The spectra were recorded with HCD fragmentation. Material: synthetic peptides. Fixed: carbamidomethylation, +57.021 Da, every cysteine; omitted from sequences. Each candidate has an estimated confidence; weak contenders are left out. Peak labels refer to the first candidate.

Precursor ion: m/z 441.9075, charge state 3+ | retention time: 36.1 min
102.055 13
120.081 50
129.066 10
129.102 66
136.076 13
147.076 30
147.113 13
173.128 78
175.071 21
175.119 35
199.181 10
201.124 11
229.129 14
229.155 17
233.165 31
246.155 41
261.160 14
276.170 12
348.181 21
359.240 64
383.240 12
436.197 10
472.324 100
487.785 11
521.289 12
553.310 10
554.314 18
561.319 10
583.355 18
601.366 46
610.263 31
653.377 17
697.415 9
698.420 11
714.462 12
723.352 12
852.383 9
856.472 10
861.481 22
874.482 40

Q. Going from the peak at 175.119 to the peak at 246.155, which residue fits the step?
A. With a residue mass of 71.037, alanine (A) matches the gap of 71.036.

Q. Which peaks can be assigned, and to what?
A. [(175.119, "y1 +R"), (246.155, "y2 +A"), (359.240, "y3 +I"), (472.324, "y4 +L"), (601.366, "y5 +E"), (874.482, "y7 +CI"), (175.071, "b2 +SS"), (610.263, "b5 +FKC"), (723.352, "b6 +I"), (229.129, "y2-NH3"), (583.355, "y5-H2O"), (856.472, "y7-H2O"), (147.076, "a2"), (276.170, "internal FK"), (102.055, "imm E"), (120.081, "imm F")]

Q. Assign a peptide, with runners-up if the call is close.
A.
* SSFKCIELIAR (confidence 99%)

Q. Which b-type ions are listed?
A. b2, b5 and b6.

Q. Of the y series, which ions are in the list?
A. y1, y2, y3, y4, y5 and y7.